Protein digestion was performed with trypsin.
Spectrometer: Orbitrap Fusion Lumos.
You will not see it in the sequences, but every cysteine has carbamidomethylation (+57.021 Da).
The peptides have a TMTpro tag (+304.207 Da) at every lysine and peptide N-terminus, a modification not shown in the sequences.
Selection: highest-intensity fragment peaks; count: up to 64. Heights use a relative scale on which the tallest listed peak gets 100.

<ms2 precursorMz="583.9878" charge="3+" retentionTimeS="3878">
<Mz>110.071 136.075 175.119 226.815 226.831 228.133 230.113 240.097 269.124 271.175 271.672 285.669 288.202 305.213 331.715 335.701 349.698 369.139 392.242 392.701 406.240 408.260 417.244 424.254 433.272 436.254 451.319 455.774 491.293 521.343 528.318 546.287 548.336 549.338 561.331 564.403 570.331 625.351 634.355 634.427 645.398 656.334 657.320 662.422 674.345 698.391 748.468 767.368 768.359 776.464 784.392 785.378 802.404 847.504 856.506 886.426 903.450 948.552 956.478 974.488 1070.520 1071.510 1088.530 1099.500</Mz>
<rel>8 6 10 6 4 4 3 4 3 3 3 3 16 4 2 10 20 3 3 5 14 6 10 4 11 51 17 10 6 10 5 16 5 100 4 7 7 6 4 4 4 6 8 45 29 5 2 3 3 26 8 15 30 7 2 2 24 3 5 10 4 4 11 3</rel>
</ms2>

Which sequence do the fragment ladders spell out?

The precursor is at m/z 583.9878, its charge is 3+, and its neutral mass is 1748.942 Da.

y series, read from the C-terminus, beginning at water plus a proton (19.018):
y1 175.119: +156.101 = R
y2 288.202: +113.083 = L/I
y3 417.244: +129.042 = E
y4 546.287: +129.043 = E
y5 674.345: +128.058 = Q
y6 802.404: +128.059 = Q
y7 903.450: +101.046 = T
y8 974.488: +71.038 = A
y9 1088.530: +114.042 = N
MH+ exceeds the last y ion by 661.42, corresponding to a gap that this step does not resolve

b fragments, read from the N-terminus, starting with one proton (1.007):
b1 436.254: +435.247 = M with the terminal +304.21
b2 549.338: +113.084 = L/I
b3 662.422: +113.084 = L/I
b4 776.464: +114.042 = N
b5 847.504: +71.040 = A
b6 948.552: +101.048 = T

The match is the peptide MLINATQQEELR. Its calculated mass is 1748.942 Da. Note that the steps do not separate L from I.

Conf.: 99%
Fragment assignments:
549.338  b2
436.254  b1
662.422  b3
802.404  y6
674.345  y5
776.464  b4
903.450  y7
288.202  y2
546.287  y4
785.378  y6-NH3
1088.530  y9
417.244  y3
974.488  y8
175.119  y1
521.343  a2
657.320  y5-NH3
784.392  y6-H2O
847.504  b5
408.260  a1
656.334  y5-H2O
392.701  y6-H2O++
956.478  y8-H2O
228.133  internal IN
305.213  whole tag
1070.520  y9-H2O
1071.510  y9-NH3
634.427  a3
230.113  internal TQ
271.175  y2-NH3
948.552  b6
886.426  y7-NH3
748.468  a4